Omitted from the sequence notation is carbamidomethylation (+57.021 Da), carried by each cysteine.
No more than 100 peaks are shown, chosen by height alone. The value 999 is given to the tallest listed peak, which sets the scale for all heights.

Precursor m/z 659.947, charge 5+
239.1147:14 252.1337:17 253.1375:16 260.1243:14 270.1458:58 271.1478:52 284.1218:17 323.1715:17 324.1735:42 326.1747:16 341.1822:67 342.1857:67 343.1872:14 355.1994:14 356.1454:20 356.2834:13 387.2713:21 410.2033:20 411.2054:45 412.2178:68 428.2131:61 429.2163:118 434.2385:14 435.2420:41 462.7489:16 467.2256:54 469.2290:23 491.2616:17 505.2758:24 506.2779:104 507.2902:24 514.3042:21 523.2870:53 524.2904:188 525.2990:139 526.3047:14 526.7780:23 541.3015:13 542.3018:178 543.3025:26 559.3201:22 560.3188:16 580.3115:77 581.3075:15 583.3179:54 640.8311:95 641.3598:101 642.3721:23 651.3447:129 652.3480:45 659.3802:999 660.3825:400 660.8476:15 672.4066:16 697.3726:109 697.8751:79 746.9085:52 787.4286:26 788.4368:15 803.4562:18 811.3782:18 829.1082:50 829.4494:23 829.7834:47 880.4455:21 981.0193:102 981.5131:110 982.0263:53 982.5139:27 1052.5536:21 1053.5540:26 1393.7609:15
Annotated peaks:
387.27	y3
559.32	y5
672.41	y6
787.43	y7
462.75	y8^2
491.26	y9^2
1052.55	y10
526.78	y10^2
583.32	y11^2
640.83	y12^2
1393.76	y13
697.37	y13^2
746.91	y14^2
803.46	y15^2
981.02	y18^2
829.11	y23^3
1053.55	y29^3
239.11	b2
467.23	b4
580.31	b5
651.34	b6
326.17	b6^2
811.38	b7
541.30	y5-H2O
542.30	y5-NH3
284.12	internal-PAD
356.15	internal-PEE
412.22	internal-PADK
469.23	internal-IPEE
543.30	y5-NH3 iso1
560.32	y5 iso1
652.35	b6 iso1
697.88	y13^2 iso1
788.44	y7 iso1
829.45	y23^3 iso1
829.78	y23^3 iso2
981.51	y18^2 iso1
Top candidate: HTVELACPADKIPEELVIDLAGHDIGDVIR (0.99)
Molecular formula: C144H235N39O47S; Theoretical neutral mass: 3294.6918 Da; Intensity explained: 36%; Bonds covered: 19 of 29; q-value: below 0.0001; From protein: Large ribosomal subunit protein bL25 (rplY, B8GZU9); Residues: 130-159; Stretches of unproven order: V3-E4, P8-I12, P13-E15, G26-D27, V28-R30

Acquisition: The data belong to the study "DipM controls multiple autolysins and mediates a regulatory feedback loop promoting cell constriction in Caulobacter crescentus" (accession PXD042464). Sample source (organism): Caulobacter vibrioides. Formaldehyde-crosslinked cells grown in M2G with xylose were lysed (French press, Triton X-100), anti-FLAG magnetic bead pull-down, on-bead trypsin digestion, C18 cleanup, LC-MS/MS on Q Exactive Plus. Recorded for this sample: strain: NA1000 derivative; material: cells; extract: anti-FLAG co-immunoprecipitation after formaldehyde crosslinking. Digestion was done with trypsin. Spectra were recorded on Q Exactive Plus using HCD fragmentation.